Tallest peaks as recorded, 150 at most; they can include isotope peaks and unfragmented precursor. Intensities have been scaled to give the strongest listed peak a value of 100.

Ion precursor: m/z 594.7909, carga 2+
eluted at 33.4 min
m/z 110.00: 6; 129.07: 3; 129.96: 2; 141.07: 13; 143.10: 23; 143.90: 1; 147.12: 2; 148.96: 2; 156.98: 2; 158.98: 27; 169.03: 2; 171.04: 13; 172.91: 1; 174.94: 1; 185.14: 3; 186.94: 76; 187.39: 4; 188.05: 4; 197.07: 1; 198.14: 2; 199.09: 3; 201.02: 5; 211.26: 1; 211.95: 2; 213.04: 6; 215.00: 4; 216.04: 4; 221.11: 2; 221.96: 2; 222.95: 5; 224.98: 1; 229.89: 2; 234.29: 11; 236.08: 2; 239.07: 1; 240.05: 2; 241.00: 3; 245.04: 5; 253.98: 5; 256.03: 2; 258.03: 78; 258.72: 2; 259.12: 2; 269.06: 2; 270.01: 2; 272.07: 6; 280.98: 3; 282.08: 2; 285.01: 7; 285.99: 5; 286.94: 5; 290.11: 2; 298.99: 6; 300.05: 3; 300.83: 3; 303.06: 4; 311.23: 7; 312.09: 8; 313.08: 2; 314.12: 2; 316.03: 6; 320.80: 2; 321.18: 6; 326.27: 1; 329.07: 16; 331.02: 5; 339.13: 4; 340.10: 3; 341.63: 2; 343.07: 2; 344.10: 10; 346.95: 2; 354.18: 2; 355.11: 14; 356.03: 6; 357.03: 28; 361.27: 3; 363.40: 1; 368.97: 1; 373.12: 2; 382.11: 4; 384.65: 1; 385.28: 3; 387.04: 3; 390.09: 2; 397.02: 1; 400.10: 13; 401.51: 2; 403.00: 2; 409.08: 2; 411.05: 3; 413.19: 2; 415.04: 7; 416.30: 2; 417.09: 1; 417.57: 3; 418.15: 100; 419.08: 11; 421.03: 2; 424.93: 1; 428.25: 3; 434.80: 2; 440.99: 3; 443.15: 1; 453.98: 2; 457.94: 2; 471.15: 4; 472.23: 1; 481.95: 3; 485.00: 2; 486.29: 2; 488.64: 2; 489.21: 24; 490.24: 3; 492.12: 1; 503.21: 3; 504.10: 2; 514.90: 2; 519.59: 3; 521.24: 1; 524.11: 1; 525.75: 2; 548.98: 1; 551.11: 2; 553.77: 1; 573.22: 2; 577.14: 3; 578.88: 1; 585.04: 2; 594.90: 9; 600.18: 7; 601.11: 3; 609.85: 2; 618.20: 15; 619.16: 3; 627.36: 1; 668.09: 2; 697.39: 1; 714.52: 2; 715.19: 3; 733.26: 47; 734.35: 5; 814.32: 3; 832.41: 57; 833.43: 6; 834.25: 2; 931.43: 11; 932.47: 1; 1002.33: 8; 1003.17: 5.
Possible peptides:
- GEAVVDEAPSSK: firm
Modifications: none; Theoretical neutral mass: 1187.5670 Da; Matched intensity: 58%; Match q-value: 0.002; Neutral mass: 1187.567 Da; Residues the ladder does not order: G1-E2
Marked peaks:
129.07  y1-H2O
147.12  y1
158.98  a2
186.94  b2
216.04  y2-H2O
258.03  b3
303.06  y3-H2O
321.18  y3
329.07  a4
339.13  b4-H2O
357.03  b4
400.10  y4-H2O
418.15  y4
419.08  y4 M+1
428.25  a5
471.15  y5-H2O
472.23  y5-H2O M+1
489.21  y5
490.24  y5 M+1
618.20  y6
619.16  y6 M+1
733.26  y7
734.35  y7 M+1
814.32  y8-H2O
832.41  y8
833.43  y8 M+1
931.43  y9
932.47  y9 M+1

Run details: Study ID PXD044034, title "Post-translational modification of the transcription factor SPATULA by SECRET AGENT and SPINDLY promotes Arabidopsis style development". The analysed material came from Arabidopsis thaliana. Recorded for this sample: material: inflorescence. Peptides were generated by digestion with trypsin. Fragmentation: HCD; instrument: Orbitrap Fusion. Fragment m/z values are accurate only to about 0.5.